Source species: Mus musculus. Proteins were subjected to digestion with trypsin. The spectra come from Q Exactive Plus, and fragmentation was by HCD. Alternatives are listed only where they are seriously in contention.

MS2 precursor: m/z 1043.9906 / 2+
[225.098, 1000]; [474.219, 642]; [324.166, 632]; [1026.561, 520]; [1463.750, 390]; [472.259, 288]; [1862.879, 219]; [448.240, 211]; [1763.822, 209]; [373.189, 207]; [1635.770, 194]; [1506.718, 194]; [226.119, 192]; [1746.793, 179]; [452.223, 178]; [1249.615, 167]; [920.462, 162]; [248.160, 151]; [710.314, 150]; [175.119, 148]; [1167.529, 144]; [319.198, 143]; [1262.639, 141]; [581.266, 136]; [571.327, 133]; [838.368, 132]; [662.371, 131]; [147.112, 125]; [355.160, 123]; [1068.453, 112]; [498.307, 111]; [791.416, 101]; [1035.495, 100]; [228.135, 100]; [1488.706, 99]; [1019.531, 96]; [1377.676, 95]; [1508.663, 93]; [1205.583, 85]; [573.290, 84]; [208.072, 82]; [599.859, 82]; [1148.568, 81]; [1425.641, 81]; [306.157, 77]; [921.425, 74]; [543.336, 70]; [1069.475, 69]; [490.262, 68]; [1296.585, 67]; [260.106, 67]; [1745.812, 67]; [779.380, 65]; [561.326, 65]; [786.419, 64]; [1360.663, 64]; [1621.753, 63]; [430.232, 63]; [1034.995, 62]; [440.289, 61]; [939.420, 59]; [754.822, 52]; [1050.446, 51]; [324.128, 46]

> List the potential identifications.
SHVQEEQTEVEETIEATK (99%)

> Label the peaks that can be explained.
147.112 y1
225.098 b2
228.135 internal-VQ
248.160 y2
306.157 b3-H2O
319.198 y3
324.166 b3
430.232 y4-H2O
448.240 y4
452.223 b4
561.326 y5
581.266 b5
662.371 y6
710.314 b6
754.822 b13-H2O^2
791.416 y7
838.368 b7
920.462 y8
939.420 b8
1019.531 y9
1034.995 precursor-H2O^2
1035.495 precursor-NH3^2
1050.446 b9-H2O
1068.453 b9
1148.568 y10
1167.529 b10
1249.615 y11
1296.585 b11
1360.663 y12-NH3
1377.676 y12
1488.706 y13-H2O
1506.718 y13
1508.663 b13-H2O
1621.753 b14-H2O
1635.770 y14
1745.812 y15-H2O
1746.793 y15-NH3
1763.822 y15
1862.879 y16